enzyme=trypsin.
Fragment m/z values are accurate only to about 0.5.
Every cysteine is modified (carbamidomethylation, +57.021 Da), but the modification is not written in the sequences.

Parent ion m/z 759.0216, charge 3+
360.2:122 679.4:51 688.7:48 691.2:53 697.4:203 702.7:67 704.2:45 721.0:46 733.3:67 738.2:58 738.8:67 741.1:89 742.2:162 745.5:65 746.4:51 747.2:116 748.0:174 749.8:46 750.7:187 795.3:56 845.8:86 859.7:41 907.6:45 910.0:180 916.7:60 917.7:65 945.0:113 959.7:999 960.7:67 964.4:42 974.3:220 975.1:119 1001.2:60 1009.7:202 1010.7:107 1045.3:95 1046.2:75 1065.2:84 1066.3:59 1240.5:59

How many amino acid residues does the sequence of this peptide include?
The peptide is 20 residues long.

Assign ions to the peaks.
- y18(3+), 697.4
- b14(2+), 747.2
- y16(2+), 974.3
- y17(2+), 1009.7
- y18(2+), 1045.3
- b19(2+), 1065.2

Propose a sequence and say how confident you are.
#1 DAAANNENTDM(ox)KDSLVFYLK, 0.99